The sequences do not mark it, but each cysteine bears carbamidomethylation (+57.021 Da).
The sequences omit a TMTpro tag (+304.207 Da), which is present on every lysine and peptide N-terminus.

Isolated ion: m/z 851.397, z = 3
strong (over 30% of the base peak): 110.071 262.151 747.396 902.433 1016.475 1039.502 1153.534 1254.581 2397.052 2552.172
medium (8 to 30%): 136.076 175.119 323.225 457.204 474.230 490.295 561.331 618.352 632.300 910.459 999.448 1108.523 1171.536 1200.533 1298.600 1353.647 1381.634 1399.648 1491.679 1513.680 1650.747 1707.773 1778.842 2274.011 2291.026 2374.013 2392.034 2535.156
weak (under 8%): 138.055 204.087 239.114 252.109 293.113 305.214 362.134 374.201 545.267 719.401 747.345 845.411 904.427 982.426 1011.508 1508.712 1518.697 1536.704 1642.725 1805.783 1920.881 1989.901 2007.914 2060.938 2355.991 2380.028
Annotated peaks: 175.119 (y1), 262.151 (y2), 474.230 (y4), 545.267 (y5), 632.300 (y6), 845.411 (y8), 902.433 (y9), 1016.475 (y10), 1153.534 (y11), 1254.581 (y12), 1353.647 (y13), 1513.680 (y14), 1642.725 (y15), 1805.783 (y16), 490.295 (b2), 561.331 (b3), 618.352 (b4), 747.396 (b5), 910.459 (b6), 1039.502 (b7), 1298.600 (b9), 1399.648 (b10), 1536.704 (b11), 1650.747 (b12), 1707.773 (b13), 1920.881 (b15), 2007.914 (b16), 2291.026 (b19), 457.204 (y4-NH3), 999.448 (y10-NH3), 1381.634 (b10-H2O), 1518.697 (b11-H2O), 1989.901 (b16-H2O), 2060.938 (b17-H2O), 2274.011 (b19-NH3), 719.401 (a5), 1011.508 (a7), 1508.712 (a11), 2552.172 (precursor), 239.114 (int(TH)), 252.109 (int(HN)), 293.113 (int(EY)), 110.071 (H immonium), 136.076 (Y immonium), 305.214 (cleaved tag)
Top candidate: GQAGEYECVTHNGVNSAPDSR [confident, 99%]
Matched intensity: 81%; Bond coverage: 17 of 20; Protein: IgLON family member 5 (Iglon5, A0ABK0LA63); Precursor neutral mass: 2551.169 Da

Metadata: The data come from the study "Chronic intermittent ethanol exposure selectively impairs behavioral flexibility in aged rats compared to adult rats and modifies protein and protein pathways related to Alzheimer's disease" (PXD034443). The sample was sourced from Rattus norvegicus. Sample details: material: hippocampus; time: young adult (8 weeks old at start); tmt mix: ethanol gavage and water gavage rats; fraction: 7. The protease here was trypsin. Data were collected on Q Exactive HF.